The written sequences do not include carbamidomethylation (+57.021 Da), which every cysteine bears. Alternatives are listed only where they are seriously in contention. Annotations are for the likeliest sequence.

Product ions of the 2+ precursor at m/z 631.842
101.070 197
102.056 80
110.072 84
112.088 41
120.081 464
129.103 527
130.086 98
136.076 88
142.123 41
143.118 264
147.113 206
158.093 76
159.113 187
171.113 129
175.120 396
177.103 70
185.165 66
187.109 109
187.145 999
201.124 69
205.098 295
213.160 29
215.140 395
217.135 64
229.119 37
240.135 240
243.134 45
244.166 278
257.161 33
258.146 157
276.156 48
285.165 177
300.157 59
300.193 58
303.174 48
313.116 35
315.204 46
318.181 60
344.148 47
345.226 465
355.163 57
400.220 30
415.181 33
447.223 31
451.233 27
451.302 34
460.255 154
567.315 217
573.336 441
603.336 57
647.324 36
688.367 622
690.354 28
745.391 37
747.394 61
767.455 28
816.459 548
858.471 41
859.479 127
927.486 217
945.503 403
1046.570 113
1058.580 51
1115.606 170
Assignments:
y1 +R	175.120
y3 +AV	345.226
y4 +D	460.255
y5 +I	573.336
y6 +D	688.367
y7 +K	816.459
y8 +E	945.503
y9 +L	1058.580
y10 +G	1115.606
b2 +FG	205.098
b3 +L	318.181
b4 +E	447.223
b6 +KD	690.354
y1-NH3	158.093
y2-NH3	257.161
y7-NH3(2+)	400.220
y8-H2O	927.486
a2	177.103
GL-CO internal	143.118
GL internal	171.113
DI-CO internal	201.124
LE-CO internal	215.140
DI internal	229.119
EK-H2O internal	240.135
LE internal	243.134
EK internal	258.146
GLE internal	300.157
DID internal	344.148
DIDA internal	415.181
immonium E	102.056
immonium R-NH3	112.088
immonium F	120.081
Best candidate: FGLEKDIDAVR
Certainty: 99%
Also possible: none
Modified residues: none; Elemental formula: C56H91N15O18; Calculated mass: 1261.6667 Da; Share of listed intensity explained: 59%; Bond coverage: 9 of 10; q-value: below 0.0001; From protein: Extracellular solute-binding protein (HMPREF9195_01649, A0AA87TEN7)

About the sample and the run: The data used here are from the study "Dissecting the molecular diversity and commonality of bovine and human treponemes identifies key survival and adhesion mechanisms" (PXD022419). Digest: trypsin. The measurements were made on Q Exactive.